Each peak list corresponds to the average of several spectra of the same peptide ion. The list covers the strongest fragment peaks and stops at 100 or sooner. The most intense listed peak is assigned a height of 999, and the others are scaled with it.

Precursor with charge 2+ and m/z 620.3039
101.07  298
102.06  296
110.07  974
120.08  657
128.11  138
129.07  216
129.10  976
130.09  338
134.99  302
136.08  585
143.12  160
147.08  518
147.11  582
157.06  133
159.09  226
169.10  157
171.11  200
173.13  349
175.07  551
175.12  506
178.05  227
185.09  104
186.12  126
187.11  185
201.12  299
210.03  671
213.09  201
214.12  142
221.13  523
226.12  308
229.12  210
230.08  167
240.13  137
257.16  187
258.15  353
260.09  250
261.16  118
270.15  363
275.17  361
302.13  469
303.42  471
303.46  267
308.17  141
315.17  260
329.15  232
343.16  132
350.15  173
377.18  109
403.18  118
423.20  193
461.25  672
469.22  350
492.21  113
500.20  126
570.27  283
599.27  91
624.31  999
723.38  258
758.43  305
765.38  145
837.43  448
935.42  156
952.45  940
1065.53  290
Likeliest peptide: SSLDNVYWQK
ID confidence: very high, 99%
PTMs: none | Chemical formula: C56H82N14O18 | Calculated monoisotopic mass: 1238.5932 Da | Residues the ladder does not order: none
What each peak is:
y4 624.31
y1-18 129.10
y7 952.45
y3 461.25
immonium Y 136.08
y1 147.11
b2 175.07
a2 147.08
y6 837.43
b3-18 270.15
y2 275.17
y2-17 258.15
y1-17 130.09
immonium Q 101.07
y8 1065.53
y5 723.38
DNV internal 329.15
immonium W 159.09
y2-18 257.16
b2-18 157.06
LDN internal 343.16
b5-17 500.20
b4 403.18
DNVY internal 492.21
NVY internal 377.18
b6-17 599.27

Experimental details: Derived from Escherichia coli. Fragmentation used: HCD.